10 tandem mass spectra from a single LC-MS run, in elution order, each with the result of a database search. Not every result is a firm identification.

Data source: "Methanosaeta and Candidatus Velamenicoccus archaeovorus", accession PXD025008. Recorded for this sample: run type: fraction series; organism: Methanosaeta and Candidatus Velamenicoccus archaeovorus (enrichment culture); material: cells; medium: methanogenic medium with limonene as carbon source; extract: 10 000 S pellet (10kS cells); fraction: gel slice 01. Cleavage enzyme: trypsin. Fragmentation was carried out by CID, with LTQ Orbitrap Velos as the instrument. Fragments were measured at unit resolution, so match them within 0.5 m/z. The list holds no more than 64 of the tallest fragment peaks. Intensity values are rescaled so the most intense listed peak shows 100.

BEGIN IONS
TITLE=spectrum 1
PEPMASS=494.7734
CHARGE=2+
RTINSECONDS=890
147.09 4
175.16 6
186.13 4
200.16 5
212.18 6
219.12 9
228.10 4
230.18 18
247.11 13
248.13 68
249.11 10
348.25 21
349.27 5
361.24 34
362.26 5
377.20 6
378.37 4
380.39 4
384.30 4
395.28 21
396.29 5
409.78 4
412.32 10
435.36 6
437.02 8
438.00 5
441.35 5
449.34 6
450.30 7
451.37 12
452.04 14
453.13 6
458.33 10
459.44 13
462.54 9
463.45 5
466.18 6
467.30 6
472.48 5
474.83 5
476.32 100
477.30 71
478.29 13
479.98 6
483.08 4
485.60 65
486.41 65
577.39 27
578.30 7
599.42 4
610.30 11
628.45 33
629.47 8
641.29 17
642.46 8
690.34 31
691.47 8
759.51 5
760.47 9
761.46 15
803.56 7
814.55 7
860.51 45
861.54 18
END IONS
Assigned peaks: y1+ at 175.16, y3+ at 361.24, y4+ at 476.32, y5+ at 577.39, y6+ at 690.34, y7+ at 803.56, y8+ at 860.51, b2+ at 186.13, b4+ at 412.32, b6+ at 628.45, b8+ at 814.55, y4-H2O+ at 458.33, b4-NH3+ at 395.28, precursor-H2O++ at 485.60, y3+ M+1 at 362.26, b4-NH3+ M+1 at 396.29, y5+ M+1 at 578.30, b6+ M+1 at 629.47, y6+ M+1 at 691.47, y8+ M+1 at 861.54
Best hit: KGIITN(deam)GER
Confidence in the match: high, 99%
Modifications: deamidation on N6 | Elemental formula: C41H73N13O15

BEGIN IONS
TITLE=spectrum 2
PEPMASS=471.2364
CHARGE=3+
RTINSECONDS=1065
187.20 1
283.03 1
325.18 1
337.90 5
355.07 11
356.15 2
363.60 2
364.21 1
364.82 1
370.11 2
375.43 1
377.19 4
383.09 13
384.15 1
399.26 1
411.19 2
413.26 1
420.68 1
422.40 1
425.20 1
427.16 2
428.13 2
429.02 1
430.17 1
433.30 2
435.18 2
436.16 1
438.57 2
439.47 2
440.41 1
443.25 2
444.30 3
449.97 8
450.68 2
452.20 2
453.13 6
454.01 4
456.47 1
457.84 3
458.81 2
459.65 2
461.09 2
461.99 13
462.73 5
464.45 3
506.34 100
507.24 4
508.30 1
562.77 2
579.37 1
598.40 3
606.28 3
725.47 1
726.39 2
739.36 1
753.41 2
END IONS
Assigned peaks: y8++ at 457.84, y9++ at 506.34, y11++ at 598.40, b4-H2O+ or y3-NH3+ at 383.09
Best hit: ESALPADRN(deam)GQPR
Confidence in the match: fairly high, 90%
Modifications: deamidation on N9 | Elemental formula: C57H94N20O22

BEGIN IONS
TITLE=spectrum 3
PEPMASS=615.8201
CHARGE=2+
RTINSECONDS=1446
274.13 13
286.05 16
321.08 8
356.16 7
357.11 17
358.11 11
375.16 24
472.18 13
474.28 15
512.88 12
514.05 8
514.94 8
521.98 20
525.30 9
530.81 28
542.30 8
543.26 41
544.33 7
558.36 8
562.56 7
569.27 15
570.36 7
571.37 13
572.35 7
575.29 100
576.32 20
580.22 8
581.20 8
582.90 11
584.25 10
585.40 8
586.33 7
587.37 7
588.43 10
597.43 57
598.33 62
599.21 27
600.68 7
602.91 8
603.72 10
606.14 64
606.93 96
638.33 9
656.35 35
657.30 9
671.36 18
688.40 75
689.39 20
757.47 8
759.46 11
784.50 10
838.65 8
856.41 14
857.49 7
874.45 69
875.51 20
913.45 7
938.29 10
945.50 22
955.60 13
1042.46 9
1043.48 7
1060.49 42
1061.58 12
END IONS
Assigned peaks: y3+ at 375.16, y4+ at 474.28, y5+ at 575.29, y6+ at 688.40, y7+ at 759.46, y8+ at 874.45, y9+ at 945.50, y10+ at 1060.49, y10++ at 530.81, y11++ at 580.22, b3+ at 286.05, b4+ at 357.11, b5+ at 472.18, b6+ at 543.26, b7+ at 656.35, b8+ at 757.47, b9+ at 856.41, y6-NH3+ at 671.36, y10-H2O+ at 1042.46, b6-H2O+ at 525.30, b7-H2O+ at 638.33, precursor-H2O++ at 606.93, b6+ M+1 at 544.33, y5+ M+1 at 576.32, b7+ M+1 at 657.30, y6+ M+1 at 689.39, y8+ M+1 at 875.51, y10+ M+1 at 1061.58
Best hit: AVDAN(deam)AITVNNK
Confidence in the match: high, 99%
Modifications: deamidation on N5 | Elemental formula: C51H87N15O20

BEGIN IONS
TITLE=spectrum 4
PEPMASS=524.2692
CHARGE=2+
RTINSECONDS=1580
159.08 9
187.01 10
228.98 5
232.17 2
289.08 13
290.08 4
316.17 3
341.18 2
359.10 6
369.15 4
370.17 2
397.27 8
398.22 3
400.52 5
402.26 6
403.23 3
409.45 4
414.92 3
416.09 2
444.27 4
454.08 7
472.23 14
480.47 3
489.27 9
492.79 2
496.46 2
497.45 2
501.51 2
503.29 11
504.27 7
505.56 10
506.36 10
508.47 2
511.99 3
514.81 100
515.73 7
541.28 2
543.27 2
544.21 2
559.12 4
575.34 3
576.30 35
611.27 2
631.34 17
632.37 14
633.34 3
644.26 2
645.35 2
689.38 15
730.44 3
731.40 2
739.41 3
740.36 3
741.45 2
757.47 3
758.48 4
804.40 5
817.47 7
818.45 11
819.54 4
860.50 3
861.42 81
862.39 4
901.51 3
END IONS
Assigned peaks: y4+ at 489.27, y5+ at 576.30, y5++ at 289.08, y6+ at 689.38, y7+ at 804.40, y8+ at 861.42, b2+ at 187.01, b4+ at 359.10, b5+ at 472.23, b9+ at 901.51, b4-H2O+ at 341.18, b6-H2O+ at 541.28, a2+ at 159.08, a5+ at 444.27, precursor-H2O++ at 514.81, y8+ M+1 at 862.39
Best hit: SVGDISN(deam)NLK
Confidence in the match: low, 55%
Close rivals: SVGDISNN(deam)LK, low, 40%
The peaks do not settle the modification site.

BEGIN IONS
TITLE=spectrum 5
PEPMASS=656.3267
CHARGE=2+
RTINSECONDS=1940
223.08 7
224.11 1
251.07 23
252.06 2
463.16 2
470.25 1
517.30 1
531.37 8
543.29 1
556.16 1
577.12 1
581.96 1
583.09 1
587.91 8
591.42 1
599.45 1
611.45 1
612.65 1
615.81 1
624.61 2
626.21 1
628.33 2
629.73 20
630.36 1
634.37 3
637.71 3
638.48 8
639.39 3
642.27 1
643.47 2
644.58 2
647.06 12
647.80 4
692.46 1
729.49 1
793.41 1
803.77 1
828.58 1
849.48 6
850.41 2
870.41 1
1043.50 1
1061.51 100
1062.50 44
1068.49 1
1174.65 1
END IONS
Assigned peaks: y6+ at 634.37, y9+ at 849.48, y11+ at 1061.51, y11++ at 531.37, y12++ at 587.91, b2+ at 251.07, a2+ at 223.08, precursor-H2O++ at 647.06, y9+ M+1 at 850.41, y11+ M+1 at 1062.50
Best hit: HLPN(deam)GGTGALSMR
Confidence in the match: medium, 70%
Close rivals: something unlisted, very low, 30%

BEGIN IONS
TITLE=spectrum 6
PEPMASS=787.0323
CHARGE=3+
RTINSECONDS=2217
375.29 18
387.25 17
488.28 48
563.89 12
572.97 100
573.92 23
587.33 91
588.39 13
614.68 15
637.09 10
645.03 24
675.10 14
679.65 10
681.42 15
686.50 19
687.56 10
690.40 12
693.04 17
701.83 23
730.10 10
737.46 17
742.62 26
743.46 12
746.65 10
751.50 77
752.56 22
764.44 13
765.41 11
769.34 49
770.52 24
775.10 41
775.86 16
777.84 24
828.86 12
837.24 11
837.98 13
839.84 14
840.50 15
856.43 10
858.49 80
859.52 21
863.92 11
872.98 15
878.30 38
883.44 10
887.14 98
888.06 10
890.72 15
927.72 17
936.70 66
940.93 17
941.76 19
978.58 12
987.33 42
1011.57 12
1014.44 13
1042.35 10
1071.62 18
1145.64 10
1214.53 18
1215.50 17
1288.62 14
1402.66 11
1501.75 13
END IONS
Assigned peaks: y3+ at 387.25, y4+ at 488.28, y5+ at 587.33, y6+ at 686.50, y7+ at 743.46, y8+ at 858.49, y11+ at 1071.62, y13++ at 675.10, y16++ at 839.84, b7+ at 681.42, b9+ at 883.44, b10+ at 1011.57, b12+ at 1288.62, b12++ at 645.03, b14+ at 1402.66, b14++ at 701.83, b15+ at 1501.75, b15++ at 751.50, b18++ at 887.14, b19++ at 936.70, b20++ at 987.33, b8-H2O+ at 764.44, b14-H2O++ at 693.04, b15-H2O++ at 742.62, y10+ or y19++ at 1014.44, y5+ M+1 at 588.39, y6+ M+1 at 687.56, y8+ M+1 at 859.52
Best hit: TGSSGYQTTQNYGGVN(deam)GVVTPDR
Confidence in the match: high, 99%
Modifications: deamidation on N16 | Elemental formula: C98H151N29O39

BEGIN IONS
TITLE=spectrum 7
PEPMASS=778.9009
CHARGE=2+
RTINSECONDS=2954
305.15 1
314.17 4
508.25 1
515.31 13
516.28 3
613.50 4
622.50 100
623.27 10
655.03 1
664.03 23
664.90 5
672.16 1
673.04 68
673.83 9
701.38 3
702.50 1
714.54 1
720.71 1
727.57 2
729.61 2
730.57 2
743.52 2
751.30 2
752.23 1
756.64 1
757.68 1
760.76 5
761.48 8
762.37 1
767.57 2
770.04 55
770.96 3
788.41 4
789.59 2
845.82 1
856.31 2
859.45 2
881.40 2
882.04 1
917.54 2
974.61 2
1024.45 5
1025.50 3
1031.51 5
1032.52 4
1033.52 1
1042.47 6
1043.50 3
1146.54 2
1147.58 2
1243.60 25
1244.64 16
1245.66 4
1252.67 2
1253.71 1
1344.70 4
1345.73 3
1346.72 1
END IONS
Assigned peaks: y3+ at 305.15, y5+ at 515.31, y6+ at 701.38, y7+ at 788.41, y10+ at 1031.51, y11+ at 1146.54, y12+ at 1243.60, y12++ at 622.50, y13+ at 1344.70, y13++ at 673.04, y14++ at 729.61, b3+ at 314.17, b10+ at 1042.47, y13-H2O++ at 664.03, b8-H2O+ at 751.30, b10-H2O+ at 1024.45, precursor-H2O++ at 770.04, y6+ M+1 at 702.50, b8-H2O+ M+1 at 752.23, y7+ M+1 at 789.59, y10+ M+1 at 1032.52, b10+ M+1 at 1043.50, y11+ M+1 at 1147.58, y12+ M+1 at 1244.64, y13+ M+1 at 1345.73
Best hit: VLTPN(deam)GGESWPIGTK
Confidence in the match: high, 98%
Modifications: deamidation on N5 | Elemental formula: C70H109N17O23

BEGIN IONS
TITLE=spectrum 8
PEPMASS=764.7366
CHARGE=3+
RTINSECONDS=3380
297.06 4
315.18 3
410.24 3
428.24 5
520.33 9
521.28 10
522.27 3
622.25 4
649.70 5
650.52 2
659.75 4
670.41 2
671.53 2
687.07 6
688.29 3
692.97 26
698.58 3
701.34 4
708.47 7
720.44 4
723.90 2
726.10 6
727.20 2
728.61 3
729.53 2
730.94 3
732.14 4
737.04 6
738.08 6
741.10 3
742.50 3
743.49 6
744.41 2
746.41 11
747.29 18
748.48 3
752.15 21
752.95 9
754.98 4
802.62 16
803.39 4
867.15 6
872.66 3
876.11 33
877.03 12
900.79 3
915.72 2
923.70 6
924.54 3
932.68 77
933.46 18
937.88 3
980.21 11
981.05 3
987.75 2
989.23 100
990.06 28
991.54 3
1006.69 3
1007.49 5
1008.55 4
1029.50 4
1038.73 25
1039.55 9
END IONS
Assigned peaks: y13++ at 708.47, y14++ at 752.15, y15++ at 802.62, y16++ at 876.11, y17++ at 932.68, y18++ at 989.23, y19++ at 1038.73, y19+++ at 692.97, b3+ at 315.18, b4+ at 428.24, y18-H2O++ at 980.21, b4-H2O+ at 410.24
Best hit: NTVIIM(ox)TSNIGTELIGAEKDR at M+1
Confidence in the match: fairly high, 90%
Modifications: oxidation on M6 | Elemental formula: C96H167N27O35S

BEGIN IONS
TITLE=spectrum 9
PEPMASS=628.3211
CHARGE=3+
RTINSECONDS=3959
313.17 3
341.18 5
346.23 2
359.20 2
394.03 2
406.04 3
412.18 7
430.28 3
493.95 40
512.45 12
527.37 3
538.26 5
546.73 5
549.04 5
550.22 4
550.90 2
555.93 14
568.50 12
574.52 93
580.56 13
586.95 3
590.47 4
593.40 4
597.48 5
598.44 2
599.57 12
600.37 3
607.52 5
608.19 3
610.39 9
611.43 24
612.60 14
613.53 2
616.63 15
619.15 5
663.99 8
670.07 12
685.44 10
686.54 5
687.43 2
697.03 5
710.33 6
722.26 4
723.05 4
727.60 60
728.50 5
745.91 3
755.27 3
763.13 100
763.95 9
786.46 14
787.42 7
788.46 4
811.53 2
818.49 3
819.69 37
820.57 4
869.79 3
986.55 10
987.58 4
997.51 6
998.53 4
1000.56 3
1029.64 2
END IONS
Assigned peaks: y4+ at 538.26, y5+ at 685.44, y6+ at 786.46, y8+ at 1000.56, y10++ at 586.95, b7+ at 710.33, b8+ at 811.53, b10+ at 997.51, b12++ at 599.57, b13-H2O++ at 663.99, y5+ M+1 at 686.54, y6+ M+1 at 787.42, b10+ M+1 at 998.53
Best hit: APDAEIITADVTFVEYK at M+1
Confidence in the match: fairly high, 85%
Close rivals: something unlisted, very low, 15%
Modifications: none | Elemental formula: C86H132N18O29

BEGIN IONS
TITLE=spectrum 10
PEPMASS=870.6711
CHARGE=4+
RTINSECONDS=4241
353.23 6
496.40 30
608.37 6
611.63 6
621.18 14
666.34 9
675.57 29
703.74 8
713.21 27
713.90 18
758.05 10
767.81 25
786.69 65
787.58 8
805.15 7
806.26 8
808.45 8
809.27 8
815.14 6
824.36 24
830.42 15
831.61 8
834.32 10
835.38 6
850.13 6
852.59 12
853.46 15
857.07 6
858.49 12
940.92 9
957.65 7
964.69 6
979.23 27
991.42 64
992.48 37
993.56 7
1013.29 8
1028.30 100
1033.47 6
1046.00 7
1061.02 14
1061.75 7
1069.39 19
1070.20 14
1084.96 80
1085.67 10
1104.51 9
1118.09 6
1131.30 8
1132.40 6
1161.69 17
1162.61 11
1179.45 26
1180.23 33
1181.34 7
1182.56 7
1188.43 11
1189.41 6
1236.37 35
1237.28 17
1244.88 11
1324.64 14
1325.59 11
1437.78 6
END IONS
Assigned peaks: y7+ at 991.42, y7++ at 496.40, y8+ at 1104.51, y9+ at 1161.69, y10+ at 1324.64, y11+ at 1437.78, y18++ at 1118.09, y19++ at 1182.56, y20+++ at 834.32, y25+++ at 1028.30, y26+++ at 1061.02, y27+++ at 1084.96, b12++ at 666.34, b21++ at 1188.43, b22++ at 1244.88, b22+++ at 830.42, y7+ M+1 at 992.48, y9+ M+1 at 1162.61, y10+ M+1 at 1325.59
Best hit: QVAVFDTAFHQSLPEHAYIYGLPYEYYEK at M+1
Confidence in the match: fairly high, 90%
Modifications: none | Elemental formula: C166H228N36O47